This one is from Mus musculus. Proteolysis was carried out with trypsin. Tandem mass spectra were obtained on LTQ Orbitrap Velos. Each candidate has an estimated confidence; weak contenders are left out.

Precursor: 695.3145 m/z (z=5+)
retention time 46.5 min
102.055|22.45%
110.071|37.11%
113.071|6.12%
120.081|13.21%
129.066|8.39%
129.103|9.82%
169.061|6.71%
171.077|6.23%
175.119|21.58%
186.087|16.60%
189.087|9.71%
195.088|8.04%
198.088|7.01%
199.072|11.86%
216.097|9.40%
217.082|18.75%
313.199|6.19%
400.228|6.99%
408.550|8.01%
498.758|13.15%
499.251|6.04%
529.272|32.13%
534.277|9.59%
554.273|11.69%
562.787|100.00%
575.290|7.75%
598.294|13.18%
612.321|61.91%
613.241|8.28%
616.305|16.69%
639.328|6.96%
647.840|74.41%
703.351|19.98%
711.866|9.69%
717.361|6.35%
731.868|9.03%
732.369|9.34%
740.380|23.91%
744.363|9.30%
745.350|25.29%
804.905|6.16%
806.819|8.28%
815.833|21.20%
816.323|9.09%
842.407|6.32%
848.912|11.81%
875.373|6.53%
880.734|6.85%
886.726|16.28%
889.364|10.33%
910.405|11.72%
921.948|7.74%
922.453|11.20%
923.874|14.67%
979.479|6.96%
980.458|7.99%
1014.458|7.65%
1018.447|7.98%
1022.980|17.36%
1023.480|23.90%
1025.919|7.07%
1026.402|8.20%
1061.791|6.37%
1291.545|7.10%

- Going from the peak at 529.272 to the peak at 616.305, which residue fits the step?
  Delta = 87.033; match: serine (S) (residue mass 87.032).

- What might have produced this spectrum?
  RGVSESQ[+0.9840]ASDSEGHSDFSEGQAVGAHRQSGAGQR
Posterior probability: 95%
Runners-up: n/a

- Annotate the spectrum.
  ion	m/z
Imm-E	102.06
Imm-H	110.07
Imm-F	120.08
internal-GA	129.07
y1	175.12
internal-GQ	186.09
internal-SE-CO	189.09
internal-GH	195.09
internal-QS-H2O	198.09
internal-SE-H2O	199.07
internal-QS	216.10
internal-SE	217.08
b3	313.20
b4	400.23
y12³⁺	408.55
y9²⁺	498.76
b5	529.27
y10²⁺	534.28
y11-NH3²⁺	554.27
y11²⁺	562.79
y6	575.29
b6-H2O	598.29
y12²⁺	612.32
b6	616.31
y13-NH3²⁺	639.33
y13²⁺	647.84
y7	703.35
y14²⁺	711.87
y15-NH3²⁺	731.87
y15-NH3²⁺+i	732.37
y15²⁺	740.38
b7	745.35
y16²⁺	804.91
b16²⁺	815.83
b17²⁺	889.36
y18²⁺	921.95
y18²⁺+i	922.45
b18-H2O²⁺	923.87
b10	1018.45
y20²⁺	1022.98
y20²⁺+i	1023.48
b20²⁺	1025.92
b13	1291.55

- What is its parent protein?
  Filaggrin (Q61570), residues 44 to 77; the same sequence is also encoded elsewhere (other genes: 2).

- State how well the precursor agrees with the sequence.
  theoretical_mz=695.3150; error=-0.7 ppm.

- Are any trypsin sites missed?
  2 found, after R1 and R27.